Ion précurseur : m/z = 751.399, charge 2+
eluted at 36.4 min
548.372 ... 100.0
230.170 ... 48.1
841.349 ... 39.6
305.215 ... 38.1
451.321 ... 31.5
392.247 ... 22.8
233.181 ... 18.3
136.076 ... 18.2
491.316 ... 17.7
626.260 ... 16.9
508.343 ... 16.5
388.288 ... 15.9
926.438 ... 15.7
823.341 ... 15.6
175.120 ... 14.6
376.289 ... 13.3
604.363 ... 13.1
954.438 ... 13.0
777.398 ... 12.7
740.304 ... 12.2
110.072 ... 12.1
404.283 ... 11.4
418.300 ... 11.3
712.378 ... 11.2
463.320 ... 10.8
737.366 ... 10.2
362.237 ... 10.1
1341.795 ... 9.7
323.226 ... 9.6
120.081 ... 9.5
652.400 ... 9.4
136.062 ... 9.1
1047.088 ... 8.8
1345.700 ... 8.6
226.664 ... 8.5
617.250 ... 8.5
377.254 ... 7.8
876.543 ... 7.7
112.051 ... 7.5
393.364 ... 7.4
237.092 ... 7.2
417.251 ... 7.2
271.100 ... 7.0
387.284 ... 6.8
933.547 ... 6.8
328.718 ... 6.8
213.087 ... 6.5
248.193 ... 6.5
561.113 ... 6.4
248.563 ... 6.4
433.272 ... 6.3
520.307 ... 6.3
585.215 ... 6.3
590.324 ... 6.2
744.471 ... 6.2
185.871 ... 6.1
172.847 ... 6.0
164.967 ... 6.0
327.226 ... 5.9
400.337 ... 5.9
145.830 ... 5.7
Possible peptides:
  [+304.2071]-GC[+45.9877]DGGTIPK[+304.2071]: 0.99
Modified residues: a TMTpro tag on the N-terminus, methylthio (MMTS) blocking on C2 and a TMTpro tag on K9 | Molecular formula: C51[13C]14H110N12[15N]4O19S2 | Theoretical neutral mass: 1500.7926 Da | Intensity explained: 37% | Protein: Replication termination factor 2 (RTF2, Q9BY42) | Location: 2-10 | Protein's organism: Homo sapiens | Precursor neutral mass: 1500.783 Da | Order not shown by the fragments: C2-D3
Fragment annotation:
m/z 305.22: whole tag
m/z 362.24: b1
m/z 451.32: y1
m/z 548.37: y2
m/z 626.26: b3
m/z 740.30: b5
m/z 823.34: b6-H2O
m/z 841.35: b6
m/z 876.54: y6
m/z 926.44: a7
m/z 954.44: b7

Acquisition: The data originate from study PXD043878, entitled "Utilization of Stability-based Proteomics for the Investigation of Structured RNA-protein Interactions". The sample material stems from Homo sapiens. The sample: strain: LNCaP; material: nuclear lysate. Digestion protease: trypsin. The measurements used Orbitrap Exploris 480 as the mass spectrometer and HCD for fragmentation.